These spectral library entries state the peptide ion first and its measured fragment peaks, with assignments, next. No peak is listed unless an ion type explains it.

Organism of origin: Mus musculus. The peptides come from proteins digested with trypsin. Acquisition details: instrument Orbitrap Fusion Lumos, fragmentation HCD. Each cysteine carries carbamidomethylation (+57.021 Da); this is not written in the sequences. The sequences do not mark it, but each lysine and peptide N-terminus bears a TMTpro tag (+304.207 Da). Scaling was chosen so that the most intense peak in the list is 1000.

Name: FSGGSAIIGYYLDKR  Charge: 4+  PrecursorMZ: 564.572
> 120.081|115 (imm F)
> 136.076|127 (imm Y)
> 175.119|55 (y1)
> 304.214|404 (y2²⁺)
> 424.288|34 (a1)
> 452.281|131 (b1)
> 499.802|53 (y5²⁺)
> 521.307|48 (b2-H2O)
> 539.316|111 (b2)
> 581.333|141 (y6²⁺)
> 596.337|89 (b3)
> 607.422|45 (y2)
> 609.845|1000 (y7²⁺)
> 653.357|178 (b4)
> 666.387|752 (y8²⁺)
> 712.398|59 (a5)
> 722.379|317 (b5-H2O)
> 722.929|190 (y9²⁺)
> 740.391|385 (b5)
> 758.448|53 (y10²⁺)
> 783.433|74 (a6)
> 793.417|155 (b6-H2O)
> 811.427|672 (b6)
> 924.513|219 (b7)
Confidence in the match: near certain, 99%

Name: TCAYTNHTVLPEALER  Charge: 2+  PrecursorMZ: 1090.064
> 175.119|877 (y1)
> 252.109|131 (internal-NH)
> 298.141|328 (internal-PEA)
> 305.215|271 (cleaved tag)
> 400.219|153 (y3-NH3)
> 406.263|523 (b1)
> 411.224|216 (internal-LPEA)
> 488.282|655 (y4)
> 538.298|205 (a2)
> 566.295|481 (b2)
> 609.337|200 (a3)
> 618.295|184 (b8-H2O²⁺)
> 618.796|232 (b8-H2O²⁺ M+1)
> 637.332|474 (b3)
> 668.326|161 (b9-NH3²⁺)
> 676.839|175 (b9²⁺)
> 697.354|183 (y6-NH3)
> 714.378|1000 (y6)
> 772.404|324 (a4)
> 800.397|398 (b4)
> 827.465|563 (y7)
> 926.530|356 (y8)
> 1015.484|353 (b6)
> 1027.579|437 (y9)
> 1124.554|198 (a7)
> 1152.542|250 (b7)
> 1164.641|310 (y10)
> 1165.644|312 (y10 M+1)
> 1253.593|209 (b8)
> 1379.742|148 (y12)
Confidence in the match: near certain, 99%

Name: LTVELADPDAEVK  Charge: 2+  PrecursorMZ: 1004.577
> 201.123|14 (internal-TV)
> 213.087|41 (internal-DP)
> 284.124|35 (internal-ADP)
> 300.156|17 (internal-LAD)
> 305.215|253 (cleaved tag)
> 328.113|14 (internal-DPD)
> 330.167|24 (internal-TVE)
> 390.304|196 (a1)
> 399.151|17 (internal-ADPD)
> 413.167|62 (internal-PDAE)
> 418.299|524 (b1)
> 429.199|13 (internal-ELAD)
> 443.249|15 (internal-TVEL)
> 451.320|547 (y1)
> 491.353|17 (a2)
> 501.335|66 (b2-H2O)
> 512.235|56 (internal-PDAEV)
> 519.347|354 (b2)
> 550.389|305 (y2)
> 590.421|84 (a3)
> 600.406|75 (b3-H2O)
> 618.415|252 (b3)
> 661.419|18 (y3-H2O)
> 679.431|125 (y3)
> 719.462|69 (a4)
> 747.458|548 (b4)
> 750.468|341 (y4)
> 832.546|48 (a5)
> 860.542|319 (b5)
> 865.494|47 (y5)
> 903.583|16 (a6)
> 931.579|190 (b6)
> 944.538|63 (y6-H2O)
> 962.549|1000 (y6)
> 995.571|46 (precursor-H2O²⁺)
> 1028.596|38 (b7-H2O)
> 1046.607|761 (b7)
> 1059.563|22 (y7-H2O)
> 1060.552|13 (y7-NH3)
> 1077.574|123 (y7)
> 1148.614|94 (y8)
> 1258.688|84 (b9)
> 1261.696|62 (y9)
> 1329.721|29 (b10)
> 1372.729|22 (y10-H2O)
> 1390.741|49 (y10)
> 1458.767|62 (b11)
> 1489.811|26 (y11)
> 1557.830|16 (b12)
> 1590.855|45 (y12)
Confidence in the match: near certain, 99%

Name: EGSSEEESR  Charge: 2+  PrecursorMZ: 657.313
> 102.055|84 (imm E)
> 112.087|85 (imm R-NH3)
> 158.092|135 (y1-NH3)
> 175.119|354 (y1)
> 245.125|177 (y2-NH3)
> 262.151|1000 (y2)
> 305.215|57 (cleaved tag)
> 374.167|30 (y3-NH3)
> 391.193|270 (y3)
> 406.263|56 (a1)
> 434.257|265 (b1)
> 491.280|53 (b2)
> 502.224|27 (y4-H2O)
> 503.213|37 (y4-NH3)
> 520.237|311 (y4)
> 578.311|136 (b3)
> 631.274|26 (y5-H2O)
> 637.344|31 (a4)
> 647.332|52 (b4-H2O)
> 648.305|334 (precursor-H2O²⁺)
> 649.280|27 (y5)
> 665.342|143 (b4)
> 736.311|82 (y6)
> 766.391|67 (a5)
> 776.375|39 (b5-H2O)
> 794.386|350 (b5)
> 823.342|67 (y7)
> 863.342|34 (y8-NH3)
> 880.364|636 (y8)
> 895.433|68 (a6)
> 905.416|28 (b6-H2O)
> 923.429|406 (b6)
> 1024.473|112 (a7)
> 1052.471|459 (b7)
Confidence in the match: near certain, 99%

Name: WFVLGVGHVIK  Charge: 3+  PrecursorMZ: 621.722
> 110.071|730 (imm H)
> 120.081|218 (imm F)
> 159.091|39 (imm W)
> 294.156|153 (internal-VGH)
> 305.215|234 (cleaved tag)
> 400.769|99 (y4²⁺)
> 407.239|31 (internal-GHVI)
> 429.282|43 (y5²⁺)
> 451.320|772 (y1)
> 463.299|54 (a1)
> 491.294|184 (b1)
> 564.405|1000 (y2)
> 600.846|270 (b8²⁺)
> 610.365|37 (a2)
> 638.363|324 (b2)
> 650.380|95 (b9²⁺)
> 663.474|466 (y3)
> 709.435|68 (a3)
> 737.432|519 (b3)
> 800.533|79 (y4)
> 850.513|212 (b4)
> 857.558|177 (y5)
> 907.537|422 (b5)
> 978.605|47 (a6)
> 1006.607|264 (b6)
> 1013.645|84 (y7)
> 1063.627|510 (b7)
> 1126.728|35 (y8)
> 1200.690|35 (b8)
Confidence in the match: near certain, 99%

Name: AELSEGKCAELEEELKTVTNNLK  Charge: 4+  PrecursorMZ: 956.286
> 305.214|289 (cleaved tag)
> 348.257|65 (a1)
> 376.252|298 (b1)
> 451.320|488 (y1)
> 505.295|218 (b2)
> 564.405|234 (y2)
> 618.378|131 (b3)
> 661.422|59 (y3-NH3)
> 662.393|96 (b7²⁺)
> 678.448|1000 (y3)
> 705.412|120 (b4)
> 742.403|102 (b8²⁺)
> 777.927|107 (b9²⁺)
> 834.453|139 (b5)
> 842.448|275 (b10²⁺)
> 891.472|67 (b6)
> 898.986|61 (b11²⁺)
> 899.494|90 (b11²⁺ M+1)
> 910.498|181 (b16³⁺)
> 944.186|71 (b17³⁺)
> 963.512|141 (b12²⁺)
> 977.208|119 (b18³⁺)
> 1010.891|66 (b19³⁺)
> 1011.219|167 (b19³⁺ M+1)
> 1028.032|100 (b13²⁺)
> 1092.545|176 (b14²⁺)
> 1149.097|69 (b15²⁺)
Confidence in the match: near certain, 99%